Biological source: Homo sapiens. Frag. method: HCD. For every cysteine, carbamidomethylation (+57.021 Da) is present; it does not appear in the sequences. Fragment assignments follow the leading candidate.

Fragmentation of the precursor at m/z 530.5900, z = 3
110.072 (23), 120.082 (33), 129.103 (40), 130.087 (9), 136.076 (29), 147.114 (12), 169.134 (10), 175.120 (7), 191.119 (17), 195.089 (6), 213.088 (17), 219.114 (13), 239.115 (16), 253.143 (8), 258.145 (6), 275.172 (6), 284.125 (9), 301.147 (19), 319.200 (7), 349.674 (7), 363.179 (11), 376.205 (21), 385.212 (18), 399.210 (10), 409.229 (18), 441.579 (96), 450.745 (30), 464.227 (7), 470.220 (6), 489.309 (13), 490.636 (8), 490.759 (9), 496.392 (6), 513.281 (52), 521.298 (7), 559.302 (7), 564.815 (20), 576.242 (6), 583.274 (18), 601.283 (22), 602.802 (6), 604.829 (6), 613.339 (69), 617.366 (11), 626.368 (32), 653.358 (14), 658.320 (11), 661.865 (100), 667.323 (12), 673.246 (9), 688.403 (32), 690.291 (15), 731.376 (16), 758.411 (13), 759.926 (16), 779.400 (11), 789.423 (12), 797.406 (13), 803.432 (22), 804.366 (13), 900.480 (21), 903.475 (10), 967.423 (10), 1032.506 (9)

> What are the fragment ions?
147.114: y1 +K, 275.172: y2 +Q, 489.309: y4 +TL, 617.366: y5 +Q, 688.403: y6 +A, 803.432: y7 +D, 900.480: y8 +P, 450.745: y8^2, 219.114: b2 +FA, 576.242: b5 +QDN, 690.291: b6 +N, 129.103: y1-H2O, 130.087: y1-NH3, 258.145: y2-NH3, 191.119: a2, 284.125: int. PDA, 120.082: Imm-F

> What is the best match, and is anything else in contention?
FAQDNNPDAQTLQK - 0.99

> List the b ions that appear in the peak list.
b2, b5 and b6.